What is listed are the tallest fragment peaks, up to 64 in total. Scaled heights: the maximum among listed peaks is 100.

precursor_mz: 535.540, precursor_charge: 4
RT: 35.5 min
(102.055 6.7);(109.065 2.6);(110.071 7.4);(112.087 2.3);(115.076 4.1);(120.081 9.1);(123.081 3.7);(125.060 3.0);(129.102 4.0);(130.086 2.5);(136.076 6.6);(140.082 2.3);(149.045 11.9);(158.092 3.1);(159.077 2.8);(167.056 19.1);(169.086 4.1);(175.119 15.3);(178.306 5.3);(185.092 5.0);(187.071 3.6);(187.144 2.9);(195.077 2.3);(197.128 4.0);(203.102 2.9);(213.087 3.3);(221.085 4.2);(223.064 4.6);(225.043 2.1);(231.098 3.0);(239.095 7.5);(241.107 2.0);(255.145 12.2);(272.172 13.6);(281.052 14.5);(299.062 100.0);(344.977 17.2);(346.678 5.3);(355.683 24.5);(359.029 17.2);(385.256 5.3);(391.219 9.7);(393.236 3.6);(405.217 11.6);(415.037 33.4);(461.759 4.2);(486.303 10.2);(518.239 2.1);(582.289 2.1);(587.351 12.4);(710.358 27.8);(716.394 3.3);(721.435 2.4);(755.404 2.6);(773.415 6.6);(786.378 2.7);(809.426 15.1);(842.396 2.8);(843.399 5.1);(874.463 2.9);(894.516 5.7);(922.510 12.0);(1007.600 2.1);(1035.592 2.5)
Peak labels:
ion	m/z
y1 +R	175.119
y2 +P	272.172
y3 +L	385.256
y4 +T	486.303
y5 +T	587.351
y6 +E	716.394
y7 +G	773.415
y8 +T	874.463
b3 +RVH	393.236
b6 +TTD	710.358
b6^2	355.683
b7 +V	809.426
b7^2	405.217
b8 +L	922.510
b8^2	461.759
b9 +L	1035.592
y1-NH3	158.092
y2-NH3	255.145
y7-H2O	755.404
b2-NH3^2	120.081
b6-H2O^2	346.678
a8	894.516
a9	1007.600
immonium E	102.055
immonium H	110.071
immonium R-NH3	112.087
Hits:
1. RVHTTDVLLTETGETTLPR: confident, 99%
Modified residues: none; Elemental formula: C91H155N27O32; From protein: Calponin-homology (CH) domain-containing protein (O3P69_019218, A0AAW0SWZ8); Position in protein: 1083-1101; Protein's organism: Scylla paramamosain; Observed mass: 2138.131 Da

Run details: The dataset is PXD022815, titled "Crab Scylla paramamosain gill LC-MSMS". The sample derives from Scylla paramamosain. Digested with trypsin. Spectra from Orbitrap Fusion Lumos, fragmentation method HCD.